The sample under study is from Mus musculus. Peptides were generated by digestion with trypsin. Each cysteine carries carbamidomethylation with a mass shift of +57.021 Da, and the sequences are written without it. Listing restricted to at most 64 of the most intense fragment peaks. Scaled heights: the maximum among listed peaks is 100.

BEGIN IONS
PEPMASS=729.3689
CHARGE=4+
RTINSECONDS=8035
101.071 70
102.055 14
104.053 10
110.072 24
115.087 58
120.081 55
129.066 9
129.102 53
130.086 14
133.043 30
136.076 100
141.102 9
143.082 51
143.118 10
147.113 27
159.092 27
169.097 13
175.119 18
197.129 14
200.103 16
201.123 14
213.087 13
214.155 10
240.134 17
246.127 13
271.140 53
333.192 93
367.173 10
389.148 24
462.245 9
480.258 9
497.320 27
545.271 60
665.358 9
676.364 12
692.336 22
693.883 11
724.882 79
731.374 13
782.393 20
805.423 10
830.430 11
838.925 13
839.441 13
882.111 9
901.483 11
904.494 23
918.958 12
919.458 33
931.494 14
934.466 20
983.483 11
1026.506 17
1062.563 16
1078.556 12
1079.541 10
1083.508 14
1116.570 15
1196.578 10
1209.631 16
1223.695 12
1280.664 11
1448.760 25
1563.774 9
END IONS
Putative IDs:
1) AAQIGAHTLSGACLDPAAFKELFPDWK [99%]
Chemical formula: C133H200N34O38S
Calculated mass: 2913.4483 Da
Precursor mass error: -0.6 ppm
Explained intensity: 71%
Backbone bonds with an ion: 15 of 26
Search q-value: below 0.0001
From protein: Electron transfer flavoprotein-ubiquinone oxidoreductase, mitochondrial (Etfdh, Q921G7)
Position in protein: 105-131
Measured neutral mass: 2913.446 Da
Residues the ladder does not order: I4-L9, S10-A12, C13-D15, P24-D25
Peak assignments: 147.113 is y1, 333.192 is y2, 545.271 is y4, 692.336 is y5, 805.423 is y6, 934.466 is y7, 1062.563 is y8, 1209.631 is y9, 1280.664 is y10, 676.364 is y11++, 1448.760 is y12, 724.882 is y12++, 918.958 is y15++, 1026.506 is y18++, 882.111 is y24+++, 143.082 is b2, 271.140 is b3, 1078.556 is b12, 1563.774 is b16, 782.393 is b16++, 129.102 is y1-H2O, 130.086 is y1-NH3, 830.430 is y14-NH3++, 115.087 is a2, 129.066 is GA internal, 141.102 is PA-CO internal, 169.097 is PA internal, 200.103 is AQ internal, 201.123 is LS internal, 213.087 is DP internal, 240.134 is PAA internal, 367.173 is GAHT internal, 389.148 is CLD internal, 101.071 is Imm-Q, 102.055 is Imm-E, 110.072 is Imm-H, 120.081 is Imm-F, 133.043 is Imm-C(cam), 159.092 is Imm-W